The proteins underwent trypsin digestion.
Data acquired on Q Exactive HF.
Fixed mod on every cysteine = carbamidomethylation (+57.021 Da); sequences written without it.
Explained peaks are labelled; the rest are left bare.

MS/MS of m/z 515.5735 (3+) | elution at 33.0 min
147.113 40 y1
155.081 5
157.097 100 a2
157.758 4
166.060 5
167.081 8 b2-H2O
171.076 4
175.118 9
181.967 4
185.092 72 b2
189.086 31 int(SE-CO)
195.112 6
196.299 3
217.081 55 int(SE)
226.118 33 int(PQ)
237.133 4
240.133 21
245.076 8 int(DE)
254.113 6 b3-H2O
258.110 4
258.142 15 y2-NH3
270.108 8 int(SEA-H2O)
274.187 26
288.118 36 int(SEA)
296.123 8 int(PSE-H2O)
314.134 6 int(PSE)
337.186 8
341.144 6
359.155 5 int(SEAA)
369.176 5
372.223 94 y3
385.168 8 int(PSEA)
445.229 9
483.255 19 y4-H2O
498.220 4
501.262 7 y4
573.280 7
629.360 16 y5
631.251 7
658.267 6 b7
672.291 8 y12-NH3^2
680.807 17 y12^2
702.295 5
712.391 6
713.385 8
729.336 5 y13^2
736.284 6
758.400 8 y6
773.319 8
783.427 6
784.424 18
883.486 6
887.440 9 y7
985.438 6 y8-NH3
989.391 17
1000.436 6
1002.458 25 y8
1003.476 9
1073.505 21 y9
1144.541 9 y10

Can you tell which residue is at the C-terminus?
It is lysine (K).

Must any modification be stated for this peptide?
No modifications to list.

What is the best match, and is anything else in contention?
SPSEAADEEKEPQK (very strong)

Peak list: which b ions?
b2 and b7.

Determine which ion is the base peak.
m/z: 157.097 | Ion: a2 | Description: the first 2 residues (SP), charge 1+, minus CO

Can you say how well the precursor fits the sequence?
The deviation from the calculated m/z of 515.5740 is -1.0 ppm.

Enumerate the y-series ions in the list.
y1, y3, y4, y5, y6, y7, y8, y9, y10, y12 and y13.